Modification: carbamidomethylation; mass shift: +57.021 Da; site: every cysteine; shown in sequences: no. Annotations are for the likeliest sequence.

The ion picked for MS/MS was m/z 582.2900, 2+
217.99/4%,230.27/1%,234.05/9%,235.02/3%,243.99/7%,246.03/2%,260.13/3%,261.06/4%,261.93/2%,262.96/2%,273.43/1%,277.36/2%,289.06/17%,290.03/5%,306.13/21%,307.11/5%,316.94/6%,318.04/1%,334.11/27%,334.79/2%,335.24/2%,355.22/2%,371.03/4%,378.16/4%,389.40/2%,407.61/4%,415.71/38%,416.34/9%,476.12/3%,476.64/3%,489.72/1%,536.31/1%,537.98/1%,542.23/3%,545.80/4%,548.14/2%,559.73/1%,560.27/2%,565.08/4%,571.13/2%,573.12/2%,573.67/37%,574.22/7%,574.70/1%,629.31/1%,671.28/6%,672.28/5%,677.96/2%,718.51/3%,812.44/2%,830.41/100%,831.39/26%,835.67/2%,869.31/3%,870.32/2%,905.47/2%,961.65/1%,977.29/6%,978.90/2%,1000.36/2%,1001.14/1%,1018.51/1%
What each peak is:
y2 +LK	260.13
y4 +SE	476.12
y7 +PQE	830.41
y7^2+	415.71
b2 +WF	334.11
b4-17	542.23
b5-17	671.28
b8-17	1000.36
a2	306.13
precursor-18^2+	573.67
y7 isotope	831.39
Match: WFPQESELK
How sure: 0.99
Mods: none
Intensity explained: 62%
Bond coverage: 3 of 8
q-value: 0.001
Stretches of unproven order: W1-F2, P3-E5, S6-E7, L8-K9

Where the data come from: The sample is from Dyscophus guineti. Sample conditions: time: adult. Protease for the digest: trypsin. Spectra were acquired on Q Exactive. MS2 resolution: low (0.5 m/z tolerance).